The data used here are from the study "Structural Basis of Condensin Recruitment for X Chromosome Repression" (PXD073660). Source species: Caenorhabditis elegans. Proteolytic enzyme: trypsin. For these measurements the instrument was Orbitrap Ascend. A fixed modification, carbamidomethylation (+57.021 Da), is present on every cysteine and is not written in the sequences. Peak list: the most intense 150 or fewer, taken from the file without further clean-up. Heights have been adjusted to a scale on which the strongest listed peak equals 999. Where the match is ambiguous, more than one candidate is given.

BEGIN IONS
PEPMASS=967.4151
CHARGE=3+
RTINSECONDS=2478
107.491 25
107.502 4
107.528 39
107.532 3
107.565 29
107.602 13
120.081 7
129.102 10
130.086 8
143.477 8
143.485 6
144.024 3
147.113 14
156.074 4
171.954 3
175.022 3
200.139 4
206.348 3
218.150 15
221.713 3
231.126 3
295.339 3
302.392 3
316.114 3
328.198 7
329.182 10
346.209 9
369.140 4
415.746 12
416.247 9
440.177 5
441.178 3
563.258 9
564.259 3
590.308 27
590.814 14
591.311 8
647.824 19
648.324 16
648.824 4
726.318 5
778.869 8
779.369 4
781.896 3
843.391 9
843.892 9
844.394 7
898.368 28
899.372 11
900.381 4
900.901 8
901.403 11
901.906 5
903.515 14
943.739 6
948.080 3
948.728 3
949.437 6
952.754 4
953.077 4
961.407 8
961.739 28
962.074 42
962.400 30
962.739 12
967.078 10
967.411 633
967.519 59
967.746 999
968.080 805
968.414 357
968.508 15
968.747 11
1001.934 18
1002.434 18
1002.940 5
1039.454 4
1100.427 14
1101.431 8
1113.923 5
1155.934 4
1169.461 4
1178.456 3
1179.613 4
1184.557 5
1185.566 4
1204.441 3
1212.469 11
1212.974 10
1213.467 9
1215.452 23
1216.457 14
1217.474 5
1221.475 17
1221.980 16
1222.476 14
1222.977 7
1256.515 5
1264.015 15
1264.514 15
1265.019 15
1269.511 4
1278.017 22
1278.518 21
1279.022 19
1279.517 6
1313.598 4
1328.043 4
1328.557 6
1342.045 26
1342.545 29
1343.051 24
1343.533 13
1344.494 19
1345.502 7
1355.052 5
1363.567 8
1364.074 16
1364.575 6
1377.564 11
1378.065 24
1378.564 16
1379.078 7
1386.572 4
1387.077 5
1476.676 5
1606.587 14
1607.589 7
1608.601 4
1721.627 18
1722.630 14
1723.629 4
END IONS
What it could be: {"RYGGEYGDSDDEFDDSFDRQSIQAK": "almost certain, 99%"}
Molecular formula: C122H174N34O49; Precursor mass error: +2.3 ppm; Bonds covered: 14 of 24; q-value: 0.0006; Protein: Condensin complex subunit dpy-26 (dpy-26, G5EGE9); Protein's organism: Caenorhabditis elegans; Order not shown by the fragments: R1-E5, G7-D8, S9-D10, F13-D14, S16-D18, Q20-S21
Interpreted peaks:
- y1, 147.113
- y2, 218.150
- y3, 346.209
- y7 2+, 415.746
- y10, 1179.613
- y10 2+, 590.308
- y11 2+, 647.824
- y13 2+, 778.869
- y14 2+, 843.391
- y15 2+, 900.901
- y17 2+, 1001.934
- b5, 563.258
- b6, 726.318
- b8, 898.368
- b10, 1100.427
- b11, 1215.452
- b12, 1344.494
- b14, 1606.587
- b15, 1721.627
- b19 2+, 1113.923
- b21 2+, 1221.475
- b22 2+, 1278.017
- b23 2+, 1342.045
- b24 2+, 1377.564
- y1-H2O, 129.102
- y1-NH3, 130.086
- y2-H2O, 200.139
- y3-H2O, 328.198
- y3-NH3, 329.182
- y24-H2O 2+, 1363.567
- b21-H2O 2+, 1212.469
- b22-NH3 2+, 1269.511
- parent-H2O 3+, 961.407
- parent-NH3 3+, 961.739
- parent 3+, 967.411
- immonium F, 120.081
- y7 2+ isotope, 416.247
- b5 isotope, 564.259
- y10 2+ isotope, 590.814
- y10 2+ 2nd isotope, 591.311
- y11 2+ isotope, 648.324
- y11 2+ 2nd isotope, 648.824
- y13 2+ isotope, 779.369
- y14 2+ isotope, 843.892
- y14 2+ 2nd isotope, 844.394
- b8 isotope, 899.372
- b8 2nd isotope, 900.381
- y15 2+ isotope, 901.403
- y15 2+ 2nd isotope, 901.906
- parent-NH3 3+ isotope, 962.074
- parent-NH3 3+ 2nd isotope, 962.400
- parent-NH3 3+ 3rd isotope, 962.739
- parent 3+ isotope, 967.746
- parent 3+ 2nd isotope, 968.080
- parent 3+ 3rd isotope, 968.414
- y17 2+ isotope, 1002.434
- y17 2+ 2nd isotope, 1002.940
- b10 isotope, 1101.431
- b21-H2O 2+ isotope, 1212.974
- b21-H2O 2+ 2nd isotope, 1213.467
- b11 isotope, 1216.457
- b21 2+ isotope, 1221.980
- b21 2+ 2nd isotope, 1222.476
- b21 2+ 3rd isotope, 1222.977
- b22 2+ isotope, 1278.518
- b22 2+ 2nd isotope, 1279.022
- b22 2+ 3rd isotope, 1279.517
- b23 2+ isotope, 1342.545
- b23 2+ 2nd isotope, 1343.051
- b12 isotope, 1345.502
- y24-H2O 2+ isotope, 1364.074
- y24-H2O 2+ 2nd isotope, 1364.575
- b24 2+ isotope, 1378.065
- b24 2+ 2nd isotope, 1378.564
- b14 isotope, 1607.589
- b14 2nd isotope, 1608.601
- b15 isotope, 1722.630
- b15 2nd isotope, 1723.629